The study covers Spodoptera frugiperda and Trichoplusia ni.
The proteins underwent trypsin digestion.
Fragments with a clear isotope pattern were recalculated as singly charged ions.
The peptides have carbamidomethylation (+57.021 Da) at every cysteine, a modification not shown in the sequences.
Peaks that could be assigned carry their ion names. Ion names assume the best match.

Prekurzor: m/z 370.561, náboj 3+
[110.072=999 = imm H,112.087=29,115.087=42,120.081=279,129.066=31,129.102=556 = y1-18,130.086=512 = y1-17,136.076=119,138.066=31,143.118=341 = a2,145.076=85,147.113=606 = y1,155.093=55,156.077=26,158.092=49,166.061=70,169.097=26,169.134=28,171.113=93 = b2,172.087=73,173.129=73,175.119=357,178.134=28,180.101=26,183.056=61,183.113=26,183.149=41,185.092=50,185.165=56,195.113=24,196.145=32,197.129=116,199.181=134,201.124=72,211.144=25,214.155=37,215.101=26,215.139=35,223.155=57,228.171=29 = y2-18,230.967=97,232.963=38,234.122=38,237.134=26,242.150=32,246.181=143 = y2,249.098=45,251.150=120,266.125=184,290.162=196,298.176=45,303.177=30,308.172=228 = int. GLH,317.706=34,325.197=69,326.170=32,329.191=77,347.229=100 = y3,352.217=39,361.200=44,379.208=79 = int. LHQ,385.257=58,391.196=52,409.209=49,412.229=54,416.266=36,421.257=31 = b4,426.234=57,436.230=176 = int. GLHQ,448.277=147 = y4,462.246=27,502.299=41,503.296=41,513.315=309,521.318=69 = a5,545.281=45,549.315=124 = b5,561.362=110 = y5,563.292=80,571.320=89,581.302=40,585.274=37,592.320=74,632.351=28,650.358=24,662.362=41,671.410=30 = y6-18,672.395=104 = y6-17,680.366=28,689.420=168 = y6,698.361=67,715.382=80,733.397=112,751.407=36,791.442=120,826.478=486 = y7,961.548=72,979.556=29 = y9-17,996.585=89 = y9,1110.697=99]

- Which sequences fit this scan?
  LGLHQITTVK
Confidence in the match: 99%

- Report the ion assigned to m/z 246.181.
  The peak at m/z 246.181 belongs to y2, i.e. the last 2 residues (VK), charge 1+.